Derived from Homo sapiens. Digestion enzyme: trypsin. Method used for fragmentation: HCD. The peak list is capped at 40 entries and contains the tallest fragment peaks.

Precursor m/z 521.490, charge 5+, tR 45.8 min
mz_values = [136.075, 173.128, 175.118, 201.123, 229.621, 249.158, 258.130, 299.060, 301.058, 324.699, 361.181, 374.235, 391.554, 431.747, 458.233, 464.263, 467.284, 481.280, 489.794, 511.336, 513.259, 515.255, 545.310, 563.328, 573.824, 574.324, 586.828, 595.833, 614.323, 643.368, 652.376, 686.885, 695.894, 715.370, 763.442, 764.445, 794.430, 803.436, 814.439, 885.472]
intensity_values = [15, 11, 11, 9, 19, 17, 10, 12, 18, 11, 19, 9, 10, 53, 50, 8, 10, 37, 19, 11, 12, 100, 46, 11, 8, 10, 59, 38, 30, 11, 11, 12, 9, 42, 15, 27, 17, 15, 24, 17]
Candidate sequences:
1) RAVLAHVDVQTLSSQLAVTVGPGER | 0.99
Modified residues: none | Source protein: Immunoglobulin superfamily member 8 (IGSF8, Q969P0) | Organism: Homo sapiens | Observed mass: 2602.414 Da
Peaks accounted for: 515.255 (y5+), 586.828 (b11-H2O++), 431.747 (b8++), 458.233 (y4+), 545.310 (b10++), 715.370 (y7+), 595.833 (b11++), 481.280 (b9++), 614.323 (y6+), 814.439 (y8+), 229.621 (y4++), 361.181 (y3+), 885.472 (y9+), 794.430 (b15-H2O++), 803.436 (b15++), 686.885 (b13-H2O++), 173.128 (internal LS-CO), 652.376 (b12++), 324.699 (b6++), 643.368 (b12-H2O++), 175.118 (y1+), 511.336 (b5+), 258.130 (y5++), 695.894 (b13++), 201.123 (internal LS), 374.235 (b7++), 464.263 (b13+++)